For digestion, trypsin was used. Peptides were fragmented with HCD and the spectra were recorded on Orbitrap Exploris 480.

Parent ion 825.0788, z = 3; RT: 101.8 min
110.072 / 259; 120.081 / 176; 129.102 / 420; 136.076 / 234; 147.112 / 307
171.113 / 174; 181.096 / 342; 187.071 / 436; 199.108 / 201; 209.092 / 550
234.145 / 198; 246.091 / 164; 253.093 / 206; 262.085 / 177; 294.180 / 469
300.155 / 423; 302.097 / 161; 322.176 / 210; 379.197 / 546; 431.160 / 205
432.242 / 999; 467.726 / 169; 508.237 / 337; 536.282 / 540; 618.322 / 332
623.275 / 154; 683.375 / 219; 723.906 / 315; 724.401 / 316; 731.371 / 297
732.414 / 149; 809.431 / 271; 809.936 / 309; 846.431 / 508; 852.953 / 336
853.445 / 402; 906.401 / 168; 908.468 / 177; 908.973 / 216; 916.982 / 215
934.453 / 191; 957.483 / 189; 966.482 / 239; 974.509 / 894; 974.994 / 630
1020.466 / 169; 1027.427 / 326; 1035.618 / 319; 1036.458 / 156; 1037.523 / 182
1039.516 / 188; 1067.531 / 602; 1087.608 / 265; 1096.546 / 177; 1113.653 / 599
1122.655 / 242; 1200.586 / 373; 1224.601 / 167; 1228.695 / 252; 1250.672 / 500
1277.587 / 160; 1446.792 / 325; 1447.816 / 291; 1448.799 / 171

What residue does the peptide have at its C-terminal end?
Lysine, written K.

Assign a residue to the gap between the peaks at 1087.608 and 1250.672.
Taking the difference yields 163.064, in agreement with tyrosine (Y), residue mass 163.063.

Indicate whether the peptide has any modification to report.
No, none.

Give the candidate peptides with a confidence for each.
EPIGEDQSGNPVYLKDIWPTSK
Conf.: 99%
Lower-ranked matches: nothing close

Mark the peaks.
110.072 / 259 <unassigned>; 120.081 / 176 <unassigned>; 129.102 / 420 <y1-H2O>; 136.076 / 234 <imm. Y>; 147.112 / 307 <y1>
171.113 / 174 <int IG>; 181.096 / 342 <unassigned>; 187.071 / 436 <int GE>; 199.108 / 201 <a2>; 209.092 / 550 <b2-H2O>
234.145 / 198 <y2>; 246.091 / 164 <unassigned>; 253.093 / 206 <unassigned>; 262.085 / 177 <unassigned>; 294.180 / 469 <unassigned>
300.155 / 423 <int IGE>; 302.097 / 161 <int GED>; 322.176 / 210 <b3-H2O>; 379.197 / 546 <b4-H2O>; 431.160 / 205 <unassigned>
432.242 / 999 <y4>; 467.726 / 169 <unassigned>; 508.237 / 337 <b5-H2O>; 536.282 / 540 <unassigned>; 618.322 / 332 <y5>
623.275 / 154 <unassigned>; 683.375 / 219 <unassigned>; 723.906 / 315 <y12 2+>; 724.401 / 316 <y12 2+ 13C>; 731.371 / 297 <unassigned>
732.414 / 149 <unassigned>; 809.431 / 271 <y14 2+>; 809.936 / 309 <y14 2+ 13C>; 846.431 / 508 <y7>; 852.953 / 336 <y15 2+>
853.445 / 402 <unassigned>; 906.401 / 168 <unassigned>; 908.468 / 177 <y16-NH3 2+>; 908.973 / 216 <y16-NH3 2+ 13C>; 916.982 / 215 <y16 2+>
934.453 / 191 <unassigned>; 957.483 / 189 <unassigned>; 966.482 / 239 <unassigned>; 974.509 / 894 <unassigned>; 974.994 / 630 <unassigned>
1020.466 / 169 <unassigned>; 1027.427 / 326 <b10>; 1035.618 / 319 <unassigned>; 1036.458 / 156 <unassigned>; 1037.523 / 182 <unassigned>
1039.516 / 188 <unassigned>; 1067.531 / 602 <y19 2+>; 1087.608 / 265 <y9>; 1096.546 / 177 <unassigned>; 1113.653 / 599 <unassigned>
1122.655 / 242 <unassigned>; 1200.586 / 373 <unassigned>; 1224.601 / 167 <unassigned>; 1228.695 / 252 <unassigned>; 1250.672 / 500 <y10>
1277.587 / 160 <unassigned>; 1446.792 / 325 <y12>; 1447.816 / 291 <unassigned>; 1448.799 / 171 <unassigned>

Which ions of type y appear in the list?
y1, y2, y4, y5, y7, y9, y10, y12, y14, y15, y16 and y19.

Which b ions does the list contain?
b10.

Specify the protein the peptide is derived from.
Aconitate hydratase (acnA, Q1MAL8, Rhizobium johnstonii), residues 573 to 594 (other genes whose proteins hold it: 6).